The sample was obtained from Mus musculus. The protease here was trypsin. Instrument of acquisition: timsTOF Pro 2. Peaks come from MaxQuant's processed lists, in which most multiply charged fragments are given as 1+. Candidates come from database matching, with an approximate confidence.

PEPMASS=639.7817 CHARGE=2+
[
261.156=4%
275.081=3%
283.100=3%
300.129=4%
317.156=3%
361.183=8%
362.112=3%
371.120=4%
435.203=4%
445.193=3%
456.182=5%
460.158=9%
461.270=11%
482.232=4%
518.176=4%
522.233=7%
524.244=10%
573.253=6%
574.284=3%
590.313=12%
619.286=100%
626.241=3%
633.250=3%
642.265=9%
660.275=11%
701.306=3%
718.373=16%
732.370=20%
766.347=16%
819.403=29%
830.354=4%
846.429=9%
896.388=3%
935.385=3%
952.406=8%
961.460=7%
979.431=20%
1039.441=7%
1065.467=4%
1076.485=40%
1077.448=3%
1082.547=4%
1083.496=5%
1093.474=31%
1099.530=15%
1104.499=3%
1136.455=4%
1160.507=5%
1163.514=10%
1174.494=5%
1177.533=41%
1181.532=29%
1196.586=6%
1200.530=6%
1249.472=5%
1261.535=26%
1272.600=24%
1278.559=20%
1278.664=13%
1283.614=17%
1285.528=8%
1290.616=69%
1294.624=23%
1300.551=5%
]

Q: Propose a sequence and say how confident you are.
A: {"NANC[Carbamidomethyl]SLPSC[Carbamidomethyl]QK": "99%"}

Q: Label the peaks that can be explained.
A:
435.20	y3 +C[Carbamidomethyl]QK
522.23	y4 +S
619.29	y5 +P
732.37	y6 +L
819.40	y7 +S
979.43	y8 +C[Carbamidomethyl]
1093.47	y9 +N
300.13	b3 +NAN
460.16	b4 +C[Carbamidomethyl]
660.28	b6 +SL
283.10	b3-NH3
642.27	b6-H2O
1278.56	p
362.11	internal NC[Carbamidomethyl]S

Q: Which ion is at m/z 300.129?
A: At m/z 300.129: b3, corresponding to the first 3 residues (NAN), charge 1+.

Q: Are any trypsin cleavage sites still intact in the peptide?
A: No missed sites.

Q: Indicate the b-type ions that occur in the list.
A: b3, b4 and b6.